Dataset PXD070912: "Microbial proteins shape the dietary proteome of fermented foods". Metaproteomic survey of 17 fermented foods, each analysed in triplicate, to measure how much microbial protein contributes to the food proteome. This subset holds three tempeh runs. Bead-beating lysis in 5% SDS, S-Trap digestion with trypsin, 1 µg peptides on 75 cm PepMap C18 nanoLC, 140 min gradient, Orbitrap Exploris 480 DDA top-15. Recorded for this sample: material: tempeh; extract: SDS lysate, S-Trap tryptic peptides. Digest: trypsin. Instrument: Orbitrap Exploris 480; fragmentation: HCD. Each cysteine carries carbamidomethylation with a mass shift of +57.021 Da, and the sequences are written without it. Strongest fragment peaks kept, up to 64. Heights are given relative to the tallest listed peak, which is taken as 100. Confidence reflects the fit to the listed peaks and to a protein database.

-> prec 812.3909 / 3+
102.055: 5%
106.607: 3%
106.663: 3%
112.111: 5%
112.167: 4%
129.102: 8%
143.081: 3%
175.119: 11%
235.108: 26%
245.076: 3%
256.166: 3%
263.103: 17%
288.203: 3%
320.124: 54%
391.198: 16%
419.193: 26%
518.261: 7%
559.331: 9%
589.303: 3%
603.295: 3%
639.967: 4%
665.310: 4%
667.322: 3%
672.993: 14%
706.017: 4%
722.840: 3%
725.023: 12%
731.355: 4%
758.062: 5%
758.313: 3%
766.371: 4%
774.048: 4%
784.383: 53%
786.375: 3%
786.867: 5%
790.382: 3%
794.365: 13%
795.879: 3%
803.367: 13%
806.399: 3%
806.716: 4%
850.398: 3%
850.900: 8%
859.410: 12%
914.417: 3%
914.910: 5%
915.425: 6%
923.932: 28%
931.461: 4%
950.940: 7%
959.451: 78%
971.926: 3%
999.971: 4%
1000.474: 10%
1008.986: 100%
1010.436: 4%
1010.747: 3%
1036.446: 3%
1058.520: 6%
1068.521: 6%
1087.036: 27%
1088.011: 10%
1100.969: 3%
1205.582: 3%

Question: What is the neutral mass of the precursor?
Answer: (m/z − 1.00728) × 3 = 2434.151 Da.

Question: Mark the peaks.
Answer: 175.119: y1 +R, 559.331: y4 +QQK, 931.461: y7 +QED, 1068.521: y8 +H, 1205.582: y9 +H, 603.295: y9²⁺, 667.322: y10²⁺ +Q, 731.355: y11²⁺ +Q, 859.410: y13²⁺ +QQ, 923.932: y14²⁺ +E, 959.451: y15²⁺ +A, 1008.986: y16²⁺ +V, 1058.520: y17²⁺ +V, 706.017: y17³⁺, 1087.036: y18²⁺ +G, 725.023: y18³⁺, 774.048: y19³⁺ +F, 263.103: b2 +DF, 320.124: b3 +G, 419.193: b4 +V, 518.261: b5 +V, 589.303: b6 +A, 786.375: y6-NH3, 722.840: y11-NH3²⁺, 786.867: y12-NH3²⁺, 850.398: y13-H2O²⁺, 850.900: y13-NH3²⁺, 915.425: y14-NH3²⁺, 950.940: y15-NH3²⁺, 999.971: y16-H2O²⁺, 1000.474: y16-NH3²⁺, 235.108: a2, 391.198: a4, 806.716: prec-NH3³⁺, 245.076: int. ED, 256.166: int. GVV, 102.055: imm E

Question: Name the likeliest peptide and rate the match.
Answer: DFGVVAEQQQQHHQEDQQKR
Posterior probability: 99%
Close rivals: nothing close